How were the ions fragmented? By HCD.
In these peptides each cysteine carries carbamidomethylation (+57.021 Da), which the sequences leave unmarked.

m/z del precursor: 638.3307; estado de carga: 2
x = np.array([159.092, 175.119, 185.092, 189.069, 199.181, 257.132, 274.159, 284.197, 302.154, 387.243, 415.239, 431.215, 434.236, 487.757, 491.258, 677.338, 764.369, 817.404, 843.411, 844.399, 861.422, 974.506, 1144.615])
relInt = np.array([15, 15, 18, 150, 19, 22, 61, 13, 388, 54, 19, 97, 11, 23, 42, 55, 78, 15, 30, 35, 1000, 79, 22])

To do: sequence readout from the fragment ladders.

The neutral mass calculated from the precursor m/z 638.3307 and charge 2+ is 1274.647 Da.

y series from the C-terminal end, starting value H2O + H+ (19.018):
y1 175.119: +156.101 = R
y? 434.236: +259.117 = maybe C(+57.02) + V, or K + M, or M + Q; order not shown
y? 491.258: +57.022 = G
y? 677.338: +186.080 = W
y? 764.369: +87.031 = S
y? 861.422: +97.053 = P
y? 974.506: +113.084 = L/I
y? 1144.615: +170.109 = maybe A + V, or G + L/I; order not shown
Difference between MH+ and the last y ion: 131.04 = M

The b-ion series, read from the N-terminus, with a start of 1.007 (one proton):
b2 189.069: +188.062 = maybe G + M, or S + T; order not shown
b3 302.154: +113.085 = L/I
b4 415.239: +113.085 = L/I

Between the cleavages of b 189.069 and y 1144.615, by the precursor mass: 57.02 = G

Reading, N- to C-terminus: MGLLPSWG<259.117>R (unresolved stretches are given as masses). Leu and Ile weigh the same, so both are written L.

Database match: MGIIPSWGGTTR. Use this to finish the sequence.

Gap 259.117 -> GTT (259.117)
Its calculated mass is 1274.644 Da, and the precursor gives 1274.647.

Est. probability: 99%
Peak labels:
y1	175.119
y4	434.236
y5	491.258
y6	677.338
y7	764.369
y8	861.422
y8^2	431.215
y9	974.506
y9^2	487.757
y11	1144.615
b2	189.069
b3	302.154
b4	415.239
y8-H2O	843.411
y8-NH3	844.399
a3	274.159
a4	387.243
int(PS)	185.092
int(GII)	284.197
W immonium	159.092